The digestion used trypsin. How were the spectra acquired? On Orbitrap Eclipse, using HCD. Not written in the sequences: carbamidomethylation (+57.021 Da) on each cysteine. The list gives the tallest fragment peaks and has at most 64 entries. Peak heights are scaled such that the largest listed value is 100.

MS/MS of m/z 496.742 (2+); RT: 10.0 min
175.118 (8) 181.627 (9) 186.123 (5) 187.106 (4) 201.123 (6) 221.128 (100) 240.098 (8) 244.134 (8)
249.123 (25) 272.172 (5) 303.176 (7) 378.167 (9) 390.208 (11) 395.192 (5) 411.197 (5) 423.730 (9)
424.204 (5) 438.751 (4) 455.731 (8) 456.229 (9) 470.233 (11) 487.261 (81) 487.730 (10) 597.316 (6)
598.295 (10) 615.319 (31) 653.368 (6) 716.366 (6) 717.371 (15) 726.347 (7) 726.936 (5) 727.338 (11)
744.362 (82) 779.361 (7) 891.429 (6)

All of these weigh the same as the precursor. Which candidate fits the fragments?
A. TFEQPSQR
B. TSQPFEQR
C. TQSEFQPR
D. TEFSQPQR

A, TFEQPSQR.

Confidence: near certain
Fragment matches:
175.118: y1
303.176: y2
390.208: y3
487.261: y4
244.134: y4^2+
615.319: y5
744.362: y6
891.429: y7
249.123: b2
378.167: b3
470.233: y4-NH3
598.295: y5-NH3
726.347: y6-H2O
727.338: y6-NH3
221.128: a2